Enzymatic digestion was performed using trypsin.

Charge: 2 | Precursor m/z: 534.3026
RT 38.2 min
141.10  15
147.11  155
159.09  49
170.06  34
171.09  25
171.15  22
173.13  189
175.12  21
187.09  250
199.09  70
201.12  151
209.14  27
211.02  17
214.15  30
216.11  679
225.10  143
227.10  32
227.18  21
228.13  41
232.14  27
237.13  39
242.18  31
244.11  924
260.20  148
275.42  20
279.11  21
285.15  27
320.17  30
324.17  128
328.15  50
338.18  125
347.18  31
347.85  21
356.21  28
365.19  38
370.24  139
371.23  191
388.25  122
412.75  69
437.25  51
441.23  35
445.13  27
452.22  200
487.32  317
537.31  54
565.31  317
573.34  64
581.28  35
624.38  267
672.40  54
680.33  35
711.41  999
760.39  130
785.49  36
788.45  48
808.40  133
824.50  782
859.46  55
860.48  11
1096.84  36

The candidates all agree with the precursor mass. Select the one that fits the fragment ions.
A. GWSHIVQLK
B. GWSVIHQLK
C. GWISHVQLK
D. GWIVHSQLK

The answer is C. Per candidate, the matched b and y ions number 9 for A, 7 for B, 12 for C and 9 for D.

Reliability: 99%
Assignments: 147.11 = y1+ | 159.09 = imm(W) | 173.13 = IS-CO internal | 201.12 = IS internal | 209.14 = HV-CO internal | 216.11 = a2+ | 225.10 = SH internal | 228.13 = VQ internal | 237.13 = HV internal | 242.18 = y2-H2O+ | 244.11 = b2+ | 260.20 = y2+ | 320.17 = ISH-H2O internal | 324.17 = SHV internal | 338.18 = ISH internal | 356.21 = y6++ | 365.19 = HVQ internal | 370.24 = y3-H2O+ | 371.23 = y3-NH3+ | 388.25 = y3+ | 412.75 = y7++ | 437.25 = ISHV internal | 452.22 = SHVQ internal | 487.32 = y4+ | 581.28 = b5+ | 624.38 = y5+ | 711.41 = y6+ | 808.40 = b7+ | 824.50 = y7+